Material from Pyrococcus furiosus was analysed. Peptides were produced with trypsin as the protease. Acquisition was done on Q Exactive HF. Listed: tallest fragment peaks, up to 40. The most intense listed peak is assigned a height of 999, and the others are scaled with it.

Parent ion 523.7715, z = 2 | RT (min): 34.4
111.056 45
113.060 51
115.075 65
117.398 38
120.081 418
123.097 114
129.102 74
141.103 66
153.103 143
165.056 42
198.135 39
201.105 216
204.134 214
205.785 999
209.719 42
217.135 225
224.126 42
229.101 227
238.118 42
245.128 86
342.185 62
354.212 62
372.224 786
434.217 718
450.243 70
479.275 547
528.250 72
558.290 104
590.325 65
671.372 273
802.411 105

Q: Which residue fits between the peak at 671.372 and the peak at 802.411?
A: The gap equals 131.039 and corresponds to methionine (M), which has a residue mass of 131.040.

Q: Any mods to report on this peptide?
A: No, nothing to report.

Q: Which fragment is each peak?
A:
y4: 372.224
immonium F: 120.081
y7: 671.372
a2: 217.135
y2: 204.134
y8: 802.411
y6: 558.290
b2: 245.128
y1-H2O: 129.102
int. PMLAD: 528.250
y9++: 450.243
int. PML: 342.185
y4-H2O: 354.212

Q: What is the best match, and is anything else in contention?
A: FPMLADPAGK
Match confidence: 0.99

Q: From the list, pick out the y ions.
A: y2, y4, y6, y7, y8 and y9.